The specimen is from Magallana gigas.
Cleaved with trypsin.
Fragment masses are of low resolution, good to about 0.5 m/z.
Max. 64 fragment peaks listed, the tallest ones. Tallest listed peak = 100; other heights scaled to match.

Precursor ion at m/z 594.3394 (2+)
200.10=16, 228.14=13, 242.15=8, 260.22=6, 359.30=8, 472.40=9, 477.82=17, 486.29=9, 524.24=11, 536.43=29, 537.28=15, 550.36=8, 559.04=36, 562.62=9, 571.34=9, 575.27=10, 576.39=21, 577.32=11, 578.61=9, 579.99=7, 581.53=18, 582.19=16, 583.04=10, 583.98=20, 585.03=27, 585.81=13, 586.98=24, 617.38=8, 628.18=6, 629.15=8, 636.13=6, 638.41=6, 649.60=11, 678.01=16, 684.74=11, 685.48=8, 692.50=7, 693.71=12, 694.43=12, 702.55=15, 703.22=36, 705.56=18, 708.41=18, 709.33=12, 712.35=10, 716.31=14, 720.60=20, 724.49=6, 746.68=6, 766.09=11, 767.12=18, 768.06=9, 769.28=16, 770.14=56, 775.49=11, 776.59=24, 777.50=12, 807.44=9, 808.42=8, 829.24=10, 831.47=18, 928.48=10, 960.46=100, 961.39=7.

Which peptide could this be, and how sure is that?
NIEEMVLVLK
Assignment confidence: very strong, 99%

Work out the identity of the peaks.
200.10 (a2), 228.14 (b2), 242.15 (y2-H2O), 260.22 (y2), 359.30 (y3), 472.40 (y4), 486.29 (b4), 571.34 (y5), 617.38 (b5), 685.48 (y6-NH3), 702.55 (y6), 716.31 (b6), 829.24 (b7), 831.47 (y7), 928.48 (b8), 960.46 (y8), 961.39 (y8 isotope)

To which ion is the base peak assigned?
The peak at m/z 960.46 is y8: the last 8 residues (EEMVLVLK), charge 1+.

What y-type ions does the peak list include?
y2, y3, y4, y5, y6, y7 and y8.